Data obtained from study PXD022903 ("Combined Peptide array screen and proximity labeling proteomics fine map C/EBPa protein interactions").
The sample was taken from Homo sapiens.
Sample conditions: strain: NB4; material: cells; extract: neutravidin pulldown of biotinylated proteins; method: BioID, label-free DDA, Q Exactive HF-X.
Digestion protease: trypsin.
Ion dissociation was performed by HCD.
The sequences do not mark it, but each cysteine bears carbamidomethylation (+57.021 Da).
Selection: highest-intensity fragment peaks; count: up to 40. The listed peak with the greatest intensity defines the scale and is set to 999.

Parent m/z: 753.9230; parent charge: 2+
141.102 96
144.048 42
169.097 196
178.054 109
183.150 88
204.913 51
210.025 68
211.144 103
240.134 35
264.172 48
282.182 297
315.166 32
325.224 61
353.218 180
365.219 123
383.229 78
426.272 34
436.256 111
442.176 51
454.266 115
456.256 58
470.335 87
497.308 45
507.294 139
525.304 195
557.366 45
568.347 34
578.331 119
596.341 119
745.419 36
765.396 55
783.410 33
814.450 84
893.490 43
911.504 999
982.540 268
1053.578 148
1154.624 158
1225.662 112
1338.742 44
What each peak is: a2 = 141.102, b2 = 169.097, internal-PL-CO = 183.150, internal-PL = 211.144, internal-AAP = 240.134, b3-H2O = 264.172, b3 = 282.182, internal-ATAA = 315.166, a4 = 325.224, b4 = 353.218, internal-PLAT = 383.229, a5 = 426.272, b5-H2O = 436.256, internal-PPCS = 442.176, b5 = 454.266, y8++ = 456.256, y4 = 470.335, a6 = 497.308, b6-H2O = 507.294, b6 = 525.304, y5 = 557.366, a7 = 568.347, b7-H2O = 578.331, b7 = 596.341, y7 = 814.450, y8-H2O = 893.490, y8 = 911.504, y9 = 982.540, y10 = 1053.578, y11 = 1154.624, y12 = 1225.662, y13 = 1338.742
Ranking:
1) APLATAAPPCSPLLK (confidence 0.99)
Elemental formula: C68H115N17O19S | Monoisotopic mass: 1505.8276 Da | Bonds covered: 9 of 14 | Order not shown by the fragments: A1-P2, P9-C10, P12-K15